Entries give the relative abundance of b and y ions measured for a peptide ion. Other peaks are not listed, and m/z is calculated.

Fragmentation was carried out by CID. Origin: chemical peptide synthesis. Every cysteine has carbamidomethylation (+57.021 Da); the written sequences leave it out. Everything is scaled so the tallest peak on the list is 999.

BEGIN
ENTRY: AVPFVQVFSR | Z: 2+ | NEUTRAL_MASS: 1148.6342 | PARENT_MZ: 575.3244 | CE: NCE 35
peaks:
171.113,2 <b2>
175.119,1 <y1>
262.151,13 <y2>
268.166,1 <b3>
409.219,7 <y3>
415.234,2 <b4>
490.272,999 <y8++>
508.288,7 <y4>
514.302,9 <b5>
539.806,1 <y9++>
636.346,11 <y5>
642.361,5 <b6>
735.415,5 <y6>
741.429,6 <b7>
882.483,5 <y7>
888.498,14 <b8>
975.530,4 <b9>
979.536,60 <y8>
END

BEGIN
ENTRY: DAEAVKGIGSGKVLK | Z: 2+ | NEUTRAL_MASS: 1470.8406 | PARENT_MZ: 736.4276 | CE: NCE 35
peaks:
260.197,46 <y2>
316.114,116 <b3>
359.265,60 <y3>
387.151,365 <b4>
401.263,2 <y8++>
421.224,3 <b9++>
429.774,11 <y9++>
486.219,224 <b5>
487.360,40 <y4>
493.251,1 <b11++>
493.821,93 <y10++>
543.356,81 <y11++>
544.382,43 <y5>
557.299,17 <b12++>
578.874,221 <y12++>
606.833,95 <b13++>
614.314,73 <b6>
631.414,70 <y6>
643.396,125 <y13++>
663.375,216 <b14++>
671.336,136 <b7>
678.914,470 <y14++>
688.435,377 <y7>
784.420,175 <b8>
801.519,116 <y8>
841.441,99 <b9>
858.541,999 <y9>
928.473,31 <b10>
985.495,18 <b11>
986.636,572 <y10>
1085.704,120 <y11>
1113.590,101 <b12>
1156.741,42 <y12>
1212.658,121 <b13>
1285.784,5 <y13>
1325.742,61 <b14>
END

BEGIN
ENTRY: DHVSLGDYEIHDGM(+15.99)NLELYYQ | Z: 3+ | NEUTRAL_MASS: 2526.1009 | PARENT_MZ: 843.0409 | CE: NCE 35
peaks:
253.093,3 <b2>
310.140,185 <y2>
352.162,6 <b3>
439.194,2 <b4>
444.198,1 <b8++>
473.203,91 <y3>
508.720,1 <b9++>
552.278,6 <b5>
565.262,4 <b10++>
586.287,90 <y4>
609.299,5 <b6>
633.791,13 <b11++>
691.305,8 <b12++>
715.330,57 <y5>
724.326,13 <b7>
756.345,11 <y12++>
793.333,25 <b14++>
850.354,11 <b15++>
887.389,7 <b8>
902.398,7 <y14++>
906.896,215 <b16++>
942.457,9 <y7>
959.912,2 <y15++>
971.418,531 <b17++>
988.423,5 <y16++>
1016.432,9 <b9>
1027.960,999 <b18++>
1044.965,14 <y17++>
1089.492,6 <y8>
1129.516,12 <b10>
1138.015,9 <y19++>
1206.544,2 <y20++>
1261.541,4 <y10>
1266.575,2 <b11>
1381.602,2 <b12>
1398.599,3 <y11>
1438.623,1 <b13>
1511.683,1 <y12>
1585.659,1 <b14>
1699.702,1 <b15>
1812.786,1 <b16>
END

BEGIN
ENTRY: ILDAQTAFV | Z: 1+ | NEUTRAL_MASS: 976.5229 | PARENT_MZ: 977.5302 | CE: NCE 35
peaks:
336.192,2 <y3>
342.202,27 <b3>
413.239,27 <b4>
437.239,5 <y4>
541.298,120 <b5>
565.298,56 <y5>
636.335,25 <y6>
642.346,105 <b6>
713.383,670 <b7>
751.362,12 <y7>
860.451,999 <b8>
864.446,3 <y8>
END

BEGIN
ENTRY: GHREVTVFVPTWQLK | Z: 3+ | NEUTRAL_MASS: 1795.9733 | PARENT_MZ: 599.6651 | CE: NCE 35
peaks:
176.098,1 <b3++>
260.197,5 <y2>
290.154,2 <b5++>
338.195,3 <y5++>
340.677,10 <b6++>
351.189,2 <b3>
386.721,202 <y6++>
388.255,13 <y3>
390.212,46 <b7++>
436.255,30 <y7++>
463.746,170 <b8++>
480.231,4 <b4>
513.280,999 <b9++>
559.324,8 <y9++>
561.806,23 <b10++>
574.335,23 <y4>
579.300,16 <b5>
612.330,10 <b11++>
659.382,16 <y11++>
675.382,19 <y5>
680.347,6 <b6>
705.370,14 <b12++>
769.399,12 <b13++>
772.435,479 <y6>
779.416,32 <b7>
801.954,4 <y13++>
825.941,23 <b14++>
870.483,4 <y14++>
871.504,42 <y7>
926.484,28 <b8>
1018.572,26 <y8>
1025.553,66 <b9>
1117.641,2 <y9>
1218.688,1 <y10>
END

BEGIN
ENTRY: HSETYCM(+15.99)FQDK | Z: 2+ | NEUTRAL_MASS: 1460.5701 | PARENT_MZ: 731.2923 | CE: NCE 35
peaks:
225.098,338 <b2>
262.140,175 <y2>
342.655,2 <y5++>
354.141,165 <b3>
389.645,12 <b6++>
390.198,107 <y3>
455.188,140 <b4>
463.163,27 <b7++>
504.202,17 <y7++>
536.697,13 <b8++>
537.267,287 <y4>
600.726,231 <b9++>
618.252,254 <b5>
619.247,59 <y9++>
658.240,22 <b10++>
684.302,199 <y5>
778.282,179 <b6>
844.333,517 <y6>
925.318,241 <b7>
1007.396,444 <y7>
1072.386,195 <b8>
1108.444,685 <y8>
1200.445,280 <b9>
1237.486,999 <y9>
1315.472,396 <b10>
1324.518,837 <y10>
END

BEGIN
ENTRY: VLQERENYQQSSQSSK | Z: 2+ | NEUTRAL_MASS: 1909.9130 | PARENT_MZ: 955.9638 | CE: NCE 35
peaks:
321.177,164 <y3>
341.218,8 <b3>
449.235,56 <y4>
470.261,33 <b4>
516.759,3 <b8++>
521.744,6 <y9++>
536.267,224 <y5>
578.765,3 <y10++>
623.299,485 <y6>
626.362,131 <b5>
643.286,7 <y11++>
644.818,31 <b10++>
688.334,64 <b11++>
721.337,307 <y12++>
731.850,11 <b12++>
751.358,243 <y7>
755.405,233 <b6>
785.858,83 <y13++>
795.879,28 <b13++>
839.395,69 <b14++>
849.888,206 <y14++>
869.448,351 <b7>
879.417,221 <y8>
882.911,24 <b15++>
906.430,136 <y15++>
1032.511,603 <b8>
1042.480,259 <y9>
1156.523,213 <y10>
1160.569,924 <b9>
1285.566,141 <y11>
1288.628,999 <b10>
1375.660,380 <b11>
1441.667,87 <y12>
1462.692,276 <b12>
1570.709,57 <y13>
1590.751,470 <b13>
1677.783,176 <b14>
1764.815,83 <b15>
END

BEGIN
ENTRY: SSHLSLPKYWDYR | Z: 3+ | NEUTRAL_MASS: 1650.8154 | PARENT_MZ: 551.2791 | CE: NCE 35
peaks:
175.071,9 <b2>
175.119,9 <y1>
213.111,2 <b4++>
227.108,7 <y3++>
312.130,66 <b3>
313.169,10 <b6++>
320.148,9 <y4++>
338.182,783 <y2>
361.695,4 <b7++>
401.680,64 <y5++>
425.214,78 <b4>
453.209,42 <y3>
465.727,17 <y6++>
507.274,62 <b9++>
512.246,36 <b5>
514.253,103 <y7++>
570.795,149 <y8++>
600.314,18 <b10++>
614.311,86 <y9++>
625.330,88 <b6>
639.289,81 <y4>
657.828,999 <b11++>
670.854,166 <y10++>
722.383,17 <b7>
739.359,102 <b12++>
739.383,102 <y11++>
802.352,84 <y5>
850.478,29 <b8>
930.447,5 <y6>
1013.541,6 <b9>
1027.500,8 <y7>
1140.584,2 <y8>
1199.621,1 <b10>
1227.616,1 <y9>
END